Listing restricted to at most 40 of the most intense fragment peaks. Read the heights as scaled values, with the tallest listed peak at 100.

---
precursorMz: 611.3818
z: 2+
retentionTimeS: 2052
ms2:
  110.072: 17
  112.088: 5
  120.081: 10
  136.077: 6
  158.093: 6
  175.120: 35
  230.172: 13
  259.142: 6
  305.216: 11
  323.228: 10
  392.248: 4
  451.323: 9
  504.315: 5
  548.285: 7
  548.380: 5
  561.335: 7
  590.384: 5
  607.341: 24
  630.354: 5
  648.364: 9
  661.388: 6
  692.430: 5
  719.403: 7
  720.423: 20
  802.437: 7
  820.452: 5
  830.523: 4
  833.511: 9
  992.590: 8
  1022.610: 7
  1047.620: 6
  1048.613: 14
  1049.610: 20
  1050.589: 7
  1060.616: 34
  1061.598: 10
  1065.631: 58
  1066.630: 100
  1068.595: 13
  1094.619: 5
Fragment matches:
| m/z | ion |
|---|---|
| 175.12 | y1 |
| 392.25 | b1 |
| 607.34 | b3 |
| 720.42 | b4 |
| 833.51 | b5 |
| 158.09 | y1-17 |
| 259.14 | y2-17 |
| 692.43 | a4 |
| 112.09 | imm R-17 |
| 305.22 | intact tag |
Rank 1: [TMTpro]-STNLLLTR [99%]
Elemental formula: C47[13C]7H97N13[15N]2O16
Precursor mass error: +6.3 ppm
Observed mass: 1220.749 Da
Order not shown by the fragments: T2-N3, L6-T7

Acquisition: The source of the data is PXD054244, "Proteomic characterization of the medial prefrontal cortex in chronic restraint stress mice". The analysed material came from Mus musculus. enzyme=trypsin. The spectra were recorded on Orbitrap Fusion Lumos.